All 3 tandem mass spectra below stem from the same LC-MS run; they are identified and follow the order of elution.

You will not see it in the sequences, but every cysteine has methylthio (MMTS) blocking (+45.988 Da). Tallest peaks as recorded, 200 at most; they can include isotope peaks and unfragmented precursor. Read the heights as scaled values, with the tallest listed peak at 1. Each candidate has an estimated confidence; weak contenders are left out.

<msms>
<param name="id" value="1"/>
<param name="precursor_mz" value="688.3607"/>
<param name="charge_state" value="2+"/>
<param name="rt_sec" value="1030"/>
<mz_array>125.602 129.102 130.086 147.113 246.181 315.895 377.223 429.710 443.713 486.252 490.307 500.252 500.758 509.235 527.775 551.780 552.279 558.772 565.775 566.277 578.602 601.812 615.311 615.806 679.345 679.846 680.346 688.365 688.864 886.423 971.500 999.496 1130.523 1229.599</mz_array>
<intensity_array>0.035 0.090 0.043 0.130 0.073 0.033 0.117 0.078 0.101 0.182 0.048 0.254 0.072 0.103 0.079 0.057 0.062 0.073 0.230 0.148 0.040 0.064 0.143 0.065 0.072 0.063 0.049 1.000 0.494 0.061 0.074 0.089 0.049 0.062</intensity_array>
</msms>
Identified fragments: 147.113 is y1, 246.181 is y2, 377.223 is y3, 490.307 is y4, 886.423 is b7, 443.713 is b7++, 999.496 is b8, 500.252 is b8++, 1130.523 is b9, 565.775 is b9++, 1229.599 is b10, 615.311 is b10++, 129.102 is y1-H2O, 130.086 is y1-NH3, 971.500 is a8, 679.345 is prec-H2O++, 688.365 is prec++, 500.758 is b8++ 13C, 566.277 is b9++ 13C, 679.846 is prec-H2O++ 13C, 680.346 is prec-H2O++ 13C2, 688.864 is prec++ 13C
Assignment: RDKEGHYIMVK
P(correct): 90%
Alternative assignments: -
Monoisotopic mass: 1374.7078 Da
Share of listed intensity explained: 80%

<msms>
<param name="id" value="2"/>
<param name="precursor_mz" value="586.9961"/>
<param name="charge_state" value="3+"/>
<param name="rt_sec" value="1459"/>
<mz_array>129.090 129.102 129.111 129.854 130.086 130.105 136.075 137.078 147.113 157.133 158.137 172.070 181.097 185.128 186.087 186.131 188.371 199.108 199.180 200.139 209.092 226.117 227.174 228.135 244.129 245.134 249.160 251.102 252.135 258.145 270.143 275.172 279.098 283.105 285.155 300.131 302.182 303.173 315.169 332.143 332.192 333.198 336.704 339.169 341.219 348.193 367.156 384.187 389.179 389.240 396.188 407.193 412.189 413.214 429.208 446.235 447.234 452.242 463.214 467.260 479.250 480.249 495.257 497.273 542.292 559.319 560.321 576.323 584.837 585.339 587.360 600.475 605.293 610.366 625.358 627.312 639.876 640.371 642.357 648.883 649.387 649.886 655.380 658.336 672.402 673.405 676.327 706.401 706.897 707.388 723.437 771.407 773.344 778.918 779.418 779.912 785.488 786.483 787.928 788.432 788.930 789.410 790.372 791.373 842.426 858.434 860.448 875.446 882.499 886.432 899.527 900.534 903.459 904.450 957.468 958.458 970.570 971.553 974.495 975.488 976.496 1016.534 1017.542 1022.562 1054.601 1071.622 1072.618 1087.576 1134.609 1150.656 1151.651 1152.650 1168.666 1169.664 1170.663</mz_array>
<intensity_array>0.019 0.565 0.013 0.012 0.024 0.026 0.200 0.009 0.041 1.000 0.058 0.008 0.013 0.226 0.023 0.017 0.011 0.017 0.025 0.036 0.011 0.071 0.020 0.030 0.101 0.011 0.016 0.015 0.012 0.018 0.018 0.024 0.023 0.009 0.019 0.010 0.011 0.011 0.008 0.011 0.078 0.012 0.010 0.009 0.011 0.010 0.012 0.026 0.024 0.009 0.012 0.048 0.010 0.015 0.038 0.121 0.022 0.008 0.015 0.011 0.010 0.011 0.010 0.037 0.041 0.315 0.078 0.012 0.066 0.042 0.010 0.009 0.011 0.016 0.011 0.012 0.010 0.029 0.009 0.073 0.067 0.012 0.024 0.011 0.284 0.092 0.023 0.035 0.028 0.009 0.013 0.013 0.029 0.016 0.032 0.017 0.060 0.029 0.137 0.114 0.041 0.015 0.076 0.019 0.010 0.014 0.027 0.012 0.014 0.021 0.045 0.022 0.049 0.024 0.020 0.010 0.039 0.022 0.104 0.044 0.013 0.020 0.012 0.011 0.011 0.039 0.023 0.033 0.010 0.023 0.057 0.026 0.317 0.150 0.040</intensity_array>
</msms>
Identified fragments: 147.113 is y1, 275.172 is y2, 332.192 is y3, 446.235 is y4, 559.319 is y5, 672.402 is y6, 336.704 is y6++, 785.488 is y7, 899.527 is y8, 970.570 is y9, 1071.622 is y10, 1168.666 is y11, 584.837 is y11++, 648.883 is y12++, 706.401 is y13++, 787.928 is y14++, 185.128 is b2, 348.193 is b3, 463.214 is b4, 789.410 is b7, 860.448 is b8, 974.495 is b9, 1087.576 is b10, 129.102 is y1-H2O, 130.086 is y1-NH3, 258.145 is y2-NH3, 315.169 is y3-NH3, 429.208 is y4-NH3, 542.292 is y5-NH3, 655.380 is y6-NH3, 882.499 is y8-NH3, 1150.656 is y11-H2O, 1151.651 is y11-NH3, 576.323 is y11-NH3++, 639.876 is y12-H2O++, 640.371 is y12-NH3++, 778.918 is y14-H2O++, 779.418 is y14-NH3++, 771.407 is b7-H2O, 957.468 is b9-NH3, 157.133 is a2, 172.070 is NG internal, 181.097 is PT-H2O internal, 186.087 is AN internal, 199.108 is PT internal, 199.180 is II-CO internal, 200.139 is NI-CO internal, 227.174 is II internal, 228.135 is NI internal, 244.129 is DK internal, 251.102 is YD-CO internal, 252.135 is PTA-H2O internal, 270.143 is PTA internal, 279.098 is YD internal, 285.155 is LNG internal, 300.131 is NGQ internal, 341.219 is NII internal, 384.187 is PTAN internal, 407.193 is YDK internal, 413.214 is LNGQ internal, 497.273 is PTANI internal, 136.075 is imm(Y), 137.078 is imm(Y) 13C, 158.137 is a2 13C, 186.131 is b2 13C, 245.134 is DK internal 13C, 333.198 is y3 13C, 447.234 is y4 13C, 560.321 is y5 13C, 585.339 is y11++ 13C, 649.387 is y12++ 13C, 649.886 is y12++ 13C2, 673.405 is y6 13C, 706.897 is y13++ 13C, 779.912 is y14-NH3++ 13C, 788.432 is y14++ 13C, 788.930 is y14++ 13C2, 900.534 is y8 13C, 1072.618 is y10 13C, 1152.650 is y11-NH3 13C, 1169.664 is y11 13C, 1170.663 is y11 13C2
Assignment: AIYDKPTANIILNGQK
P(correct): 99%
Alternative assignments: -
Monoisotopic mass: 1757.9676 Da
Share of listed intensity explained: 86%

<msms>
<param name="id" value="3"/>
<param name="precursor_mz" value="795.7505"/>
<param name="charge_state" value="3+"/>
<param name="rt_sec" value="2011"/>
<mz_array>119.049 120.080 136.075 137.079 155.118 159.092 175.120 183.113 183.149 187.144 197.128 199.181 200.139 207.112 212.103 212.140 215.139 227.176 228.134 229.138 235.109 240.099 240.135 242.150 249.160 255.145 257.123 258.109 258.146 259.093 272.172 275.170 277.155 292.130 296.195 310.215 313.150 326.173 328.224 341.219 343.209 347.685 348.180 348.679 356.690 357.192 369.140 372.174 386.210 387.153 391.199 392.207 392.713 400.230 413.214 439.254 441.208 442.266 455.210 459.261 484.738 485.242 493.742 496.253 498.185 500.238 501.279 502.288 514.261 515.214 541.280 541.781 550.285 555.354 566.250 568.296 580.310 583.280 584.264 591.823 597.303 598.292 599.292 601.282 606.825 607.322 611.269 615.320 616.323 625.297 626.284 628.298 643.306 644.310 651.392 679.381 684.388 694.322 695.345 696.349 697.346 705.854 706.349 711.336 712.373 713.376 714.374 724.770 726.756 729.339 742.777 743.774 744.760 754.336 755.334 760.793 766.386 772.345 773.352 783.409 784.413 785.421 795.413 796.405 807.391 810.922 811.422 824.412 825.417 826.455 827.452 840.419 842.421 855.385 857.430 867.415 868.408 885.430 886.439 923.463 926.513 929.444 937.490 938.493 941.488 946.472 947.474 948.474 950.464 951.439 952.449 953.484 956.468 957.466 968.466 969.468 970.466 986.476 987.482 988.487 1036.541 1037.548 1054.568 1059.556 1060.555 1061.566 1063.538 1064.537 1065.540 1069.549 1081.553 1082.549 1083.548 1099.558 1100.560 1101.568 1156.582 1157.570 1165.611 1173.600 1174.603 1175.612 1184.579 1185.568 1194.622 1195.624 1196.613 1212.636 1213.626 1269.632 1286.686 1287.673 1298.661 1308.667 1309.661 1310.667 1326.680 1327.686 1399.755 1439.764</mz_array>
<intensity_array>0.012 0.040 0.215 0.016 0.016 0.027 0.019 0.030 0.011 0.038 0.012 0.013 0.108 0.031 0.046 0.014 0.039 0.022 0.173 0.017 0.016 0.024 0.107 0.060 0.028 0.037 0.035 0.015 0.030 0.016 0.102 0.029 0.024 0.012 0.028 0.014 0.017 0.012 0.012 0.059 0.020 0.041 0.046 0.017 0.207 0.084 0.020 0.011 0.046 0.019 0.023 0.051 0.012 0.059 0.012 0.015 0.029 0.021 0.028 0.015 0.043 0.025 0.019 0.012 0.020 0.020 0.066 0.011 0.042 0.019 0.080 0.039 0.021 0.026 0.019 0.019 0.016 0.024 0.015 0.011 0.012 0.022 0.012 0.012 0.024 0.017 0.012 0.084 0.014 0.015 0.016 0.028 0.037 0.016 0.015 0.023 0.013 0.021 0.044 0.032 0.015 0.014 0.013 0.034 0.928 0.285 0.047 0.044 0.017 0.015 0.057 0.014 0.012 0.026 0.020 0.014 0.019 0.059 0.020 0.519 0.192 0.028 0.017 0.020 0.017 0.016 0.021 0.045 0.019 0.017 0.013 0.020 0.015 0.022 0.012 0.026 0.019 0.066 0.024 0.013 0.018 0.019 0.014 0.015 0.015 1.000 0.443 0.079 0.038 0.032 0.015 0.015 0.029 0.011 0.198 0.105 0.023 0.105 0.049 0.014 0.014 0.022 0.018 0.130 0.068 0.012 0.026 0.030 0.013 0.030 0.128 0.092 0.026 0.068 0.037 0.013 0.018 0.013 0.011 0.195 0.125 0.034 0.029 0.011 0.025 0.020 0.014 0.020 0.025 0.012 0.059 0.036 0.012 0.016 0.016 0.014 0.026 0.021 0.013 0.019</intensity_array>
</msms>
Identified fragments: 175.120 is y1, 272.172 is y2, 343.209 is y3, 400.230 is y4, 501.279 is y5, 615.320 is y6, 712.373 is y7, 356.690 is y7++, 783.409 is y8, 392.207 is y8++, 946.472 is y9, 1059.556 is y10, 1173.600 is y11, 1286.686 is y12, 1399.755 is y13, 258.146 is b3, 514.261 is b5, 643.306 is b6, 772.345 is b7, 885.430 is b8, 986.476 is b9, 1099.558 is b10, 1212.636 is b11, 1326.680 is b12, 1439.764 is b13, 255.145 is y2-NH3, 597.303 is y6-H2O, 598.292 is y6-NH3, 695.345 is y7-NH3, 347.685 is y7-H2O++, 348.180 is y7-NH3++, 766.386 is y8-NH3, 929.444 is y9-NH3, 1156.582 is y11-NH3, 240.135 is b3-H2O, 496.253 is b5-H2O, 625.297 is b6-H2O, 626.284 is b6-NH3, 754.336 is b7-H2O, 867.415 is b8-H2O, 868.408 is b8-NH3, 968.466 is b9-H2O, 1081.553 is b10-H2O, 1194.622 is b11-H2O, 1308.667 is b12-H2O, 857.430 is a8, 187.144 is LT-CO internal, 197.128 is LT-H2O internal, 199.181 is IL-CO internal, 200.139 is LN-CO internal, 207.112 is YA-CO internal, 212.103 is PN internal, 215.139 is LT internal, 227.176 is IL internal, 228.134 is LN internal, 235.109 is YA internal, 240.099 is QE-H2O internal, 242.150 is IQ internal, 249.160 is IY-CO internal, 257.123 is QQ internal, 258.109 is QE internal, 259.093 is EE internal, 277.155 is IY internal, 310.215 is LTI-H2O internal, 313.150 is PNT internal, 328.224 is LTI internal, 341.219 is ILN internal, 369.140 is QEE-H2O internal, 372.174 is EEL internal, 387.153 is QEE internal, 391.199 is NIY internal, 441.208 is PNTGA internal, 442.266 is TILN internal, 500.238 is QEEL internal, 136.075 is imm(Y), 137.079 is imm(Y) 13C, 229.138 is LN internal 13C, 348.679 is y7-NH3++ 13C, 357.192 is y7++ 13C, 392.713 is y8++ 13C, 599.292 is y6-NH3 13C, 616.323 is y6 13C, 644.310 is b6 13C, 696.349 is y7-NH3 13C, 697.346 is y7-NH3 13C2, 713.376 is y7 13C, 714.374 is y7 13C2, 755.334 is b7-H2O 13C, 773.352 is b7 13C, 784.413 is y8 13C, 785.421 is y8 13C2, 886.439 is b8 13C, 947.474 is y9 13C, 948.474 is y9 13C2, 969.468 is b9-H2O 13C, 970.466 is b9-H2O 13C2, 987.482 is b9 13C, 988.487 is b9 13C2, 1060.555 is y10 13C, 1061.566 is y10 13C2, 1082.549 is b10-H2O 13C, 1083.548 is b10-H2O 13C2, 1100.560 is b10 13C, 1101.568 is b10 13C2, 1174.603 is y11 13C, 1175.612 is y11 13C2, 1195.624 is b11-H2O 13C, 1309.661 is b12-H2O 13C, 1310.667 is b12-H2O 13C2, 1327.686 is b12 13C
Assignment: GSIQQEELTILNIYAPNTGAPR
P(correct): 99%
Alternative assignments: -
Monoisotopic mass: 2384.2336 Da
Share of listed intensity explained: 81%

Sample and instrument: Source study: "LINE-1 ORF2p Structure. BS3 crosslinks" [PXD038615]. The sample was obtained from Homo sapiens. Purified recombinant human LINE-1 ORF2p was cross-linked with the reagent BS3 to obtain distance restraints for structural modelling. Full-length ORF2p was cross-linked at different BS3 amounts or times. Recombinant full-length ORF2p (expressed in Sf9 insect cells) cross-linked with BS3, digested, analysed by LC-MS/MS on an Orbitrap Exploris 480 for cross-link identification. The sample: material: purified full-length ORF2p protein; treatment: BS3 cross-linker. Protease for the digest: trypsin. The instrument was Orbitrap Exploris 480, and the fragmentation method was HCD.